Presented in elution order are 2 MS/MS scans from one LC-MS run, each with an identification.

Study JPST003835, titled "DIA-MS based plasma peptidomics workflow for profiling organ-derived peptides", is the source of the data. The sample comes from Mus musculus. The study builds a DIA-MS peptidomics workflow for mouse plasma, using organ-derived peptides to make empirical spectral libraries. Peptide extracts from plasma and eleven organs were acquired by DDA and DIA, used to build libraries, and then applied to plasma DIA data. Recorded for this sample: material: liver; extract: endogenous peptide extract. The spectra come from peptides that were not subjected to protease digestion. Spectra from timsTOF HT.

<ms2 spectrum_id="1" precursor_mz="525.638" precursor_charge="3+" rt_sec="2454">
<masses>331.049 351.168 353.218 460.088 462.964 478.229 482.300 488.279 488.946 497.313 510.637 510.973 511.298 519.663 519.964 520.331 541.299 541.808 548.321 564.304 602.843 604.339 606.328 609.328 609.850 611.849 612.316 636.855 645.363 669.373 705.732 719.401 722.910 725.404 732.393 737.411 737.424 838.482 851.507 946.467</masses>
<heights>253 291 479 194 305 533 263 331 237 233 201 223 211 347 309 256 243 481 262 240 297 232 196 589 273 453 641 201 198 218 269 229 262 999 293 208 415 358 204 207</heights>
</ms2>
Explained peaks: y5 (609.328); y6 (737.424); y8(2+) (482.300); y10(2+) (611.849); b3 (353.218); b5 (612.316); b6 (725.404); b7 (838.482); b9(2+) (541.299); y6-H2O (719.401); y10-H2O(2+) (602.843); precursor-NH3(3+) (519.964); internal-KDYA (478.229)
Ranking: {"(pyro)-QKLQMILKDYAKL": "99%"}
Intensity explained: 46% | Protein: Peroxisomal multifunctional enzyme type 2 (Hsd17b4, P51660) | Organism: Mus musculus | Residues the ladder does not order: Q1-L3, Q4-M5, Y10-L13

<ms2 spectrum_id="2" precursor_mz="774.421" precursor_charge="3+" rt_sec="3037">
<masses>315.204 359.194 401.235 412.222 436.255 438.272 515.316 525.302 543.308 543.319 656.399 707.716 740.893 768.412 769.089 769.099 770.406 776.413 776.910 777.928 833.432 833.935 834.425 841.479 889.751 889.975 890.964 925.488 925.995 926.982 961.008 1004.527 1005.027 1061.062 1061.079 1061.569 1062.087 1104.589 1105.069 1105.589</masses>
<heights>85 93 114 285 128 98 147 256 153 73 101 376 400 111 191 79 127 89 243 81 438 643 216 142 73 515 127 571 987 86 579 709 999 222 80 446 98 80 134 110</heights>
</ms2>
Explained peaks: y6 (770.406); y12(2+) (740.893); y14(2+) (833.432); y15(2+) (889.975); y16(2+) (925.488); y17(2+) (961.008); y18(2+) (1004.527); y19(2+) (1061.062); y19(3+) (707.716); y20(2+) (1104.589); b4 (401.235); b6 (543.319); b7 (656.399); b9 (841.479); b6-H2O (525.302); b18-H2O(2+) (925.995); a6 (515.316); precursor-H2O(3+) (768.412); internal-SLSA (359.194); y14(2+)+i (833.935); y18(2+)+i (1005.027); y19(2+)+i (1061.569)
Ranking: {"LSLSAALNAPIQRTDFGIFRM": "90%"}
Intensity explained: 78% | Protein: Methylcrotonoyl-CoA carboxylase beta chain, mitochondrial (Mccc2, Q3ULD5) | Organism: Mus musculus | Residues the ladder does not order: N8-A9, P10-D15, F16-M21